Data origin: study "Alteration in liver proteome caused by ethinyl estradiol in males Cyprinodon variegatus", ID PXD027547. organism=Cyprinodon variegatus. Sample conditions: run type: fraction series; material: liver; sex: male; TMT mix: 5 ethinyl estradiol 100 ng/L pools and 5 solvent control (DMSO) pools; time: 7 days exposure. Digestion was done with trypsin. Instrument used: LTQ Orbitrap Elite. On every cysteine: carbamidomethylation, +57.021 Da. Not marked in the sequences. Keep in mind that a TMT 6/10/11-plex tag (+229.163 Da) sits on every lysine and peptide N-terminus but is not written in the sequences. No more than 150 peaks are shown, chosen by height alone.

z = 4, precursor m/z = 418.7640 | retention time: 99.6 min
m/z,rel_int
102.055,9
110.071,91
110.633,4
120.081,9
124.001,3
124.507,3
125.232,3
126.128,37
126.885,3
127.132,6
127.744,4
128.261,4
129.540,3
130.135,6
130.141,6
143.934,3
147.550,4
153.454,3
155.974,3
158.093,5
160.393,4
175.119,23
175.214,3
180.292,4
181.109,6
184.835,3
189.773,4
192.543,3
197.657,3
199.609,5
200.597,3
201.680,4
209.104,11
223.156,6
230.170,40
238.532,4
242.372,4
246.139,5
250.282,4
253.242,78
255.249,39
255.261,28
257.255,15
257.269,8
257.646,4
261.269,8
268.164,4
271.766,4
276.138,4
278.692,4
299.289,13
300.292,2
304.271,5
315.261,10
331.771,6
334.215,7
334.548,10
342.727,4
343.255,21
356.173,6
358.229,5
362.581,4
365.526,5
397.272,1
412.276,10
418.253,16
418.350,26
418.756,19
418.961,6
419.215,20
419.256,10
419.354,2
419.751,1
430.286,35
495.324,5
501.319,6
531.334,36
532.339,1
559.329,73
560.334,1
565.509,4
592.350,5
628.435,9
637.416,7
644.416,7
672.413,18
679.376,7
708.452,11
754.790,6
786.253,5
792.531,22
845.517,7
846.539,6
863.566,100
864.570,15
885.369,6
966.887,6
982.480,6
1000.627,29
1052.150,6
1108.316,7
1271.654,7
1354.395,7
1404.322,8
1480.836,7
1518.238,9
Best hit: LSELHAFKLR - 99%
Elemental formula: C72[13C]8H132N18[15N]2O18
Theoretical neutral mass: 1671.0238 Da
Precursor error: +1.9 ppm
Explained intensity: 53%
Cleavages seen: 7 of 9
Neutral mass: 1671.027 Da
Stretches of unproven order: F7-L9
Labelled peaks: 863.566 -> y5, 110.071 -> H immonium, 559.329 -> b3, 230.170 -> whole tag, 126.128 -> reporter ion, 531.334 -> a3, 430.286 -> b2, 1000.627 -> y6, 175.119 -> y1, 792.531 -> y4, 343.255 -> b1, 672.413 -> b4, 864.570 -> y5 M+1, 209.104 -> internal-HA, 315.261 -> a1, 412.276 -> b2-H2O, 120.081 -> F immonium, 102.055 -> E immonium, 628.435 -> y3-NH3, 644.416 -> a4, 334.215 -> y6(3+), 130.141 -> reporter ion, 846.539 -> y5-NH3, 127.132 -> reporter ion, 356.173 -> internal-HAF, 130.135 -> reporter ion, 181.109 -> internal-HA-CO, 158.093 -> y1-NH3, 560.334 -> b3 M+1, 532.339 -> a3 M+1